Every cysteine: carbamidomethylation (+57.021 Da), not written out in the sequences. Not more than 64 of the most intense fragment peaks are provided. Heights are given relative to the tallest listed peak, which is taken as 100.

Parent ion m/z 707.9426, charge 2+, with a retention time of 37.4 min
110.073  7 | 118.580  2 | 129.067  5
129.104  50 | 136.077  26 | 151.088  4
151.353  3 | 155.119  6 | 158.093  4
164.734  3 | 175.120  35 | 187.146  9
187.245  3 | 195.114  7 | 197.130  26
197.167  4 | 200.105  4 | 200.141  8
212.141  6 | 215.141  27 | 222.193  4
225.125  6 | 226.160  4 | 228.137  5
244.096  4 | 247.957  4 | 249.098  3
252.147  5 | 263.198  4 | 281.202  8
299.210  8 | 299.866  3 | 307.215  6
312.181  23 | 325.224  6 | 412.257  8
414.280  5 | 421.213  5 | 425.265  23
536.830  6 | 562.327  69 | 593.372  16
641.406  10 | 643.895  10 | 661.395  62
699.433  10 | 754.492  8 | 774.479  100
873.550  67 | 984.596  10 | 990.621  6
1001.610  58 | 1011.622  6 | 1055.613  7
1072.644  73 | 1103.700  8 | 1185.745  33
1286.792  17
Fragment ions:
175.120,y1+
312.181,y2+
425.265,y3+
562.327,y4+
661.395,y5+
774.479,y6+
873.550,y7+
1001.610,y8+
1072.644,y9+
536.830,y9++
1185.745,y10+
593.372,y10++
1286.792,y11+
643.895,y11++
414.280,b4+
641.406,b6+
754.492,b7+
990.621,b9+
1103.700,b10+
158.093,y1-NH3+
984.596,y8-NH3+
1055.613,y9-NH3+
212.141,b2-H2O+
325.224,b3-H2O+
699.433,precursor-NH3++
187.146,internal-TI-CO
197.130,internal-TI-H2O
200.105,internal-AQ
200.141,internal-QV-CO
215.141,internal-TI
228.137,internal-QV
412.257,internal-IAQV
110.073,imm(H)
Proposed peptide: KTIAQVLVHLHR
Est. probability: 99%
Modifications: none | Chemical formula: C64H111N21O15 | Theoretical neutral mass: 1413.8569 Da | Backbone bonds with an ion: 11 of 11 | Organism: Homo sapiens | Observed mass: 1413.871 Da | Residues whose order the peaks leave open: none

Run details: Sample source (organism): Homo sapiens. Proteins were cut into peptides with trypsin. Fragment ions were generated by HCD.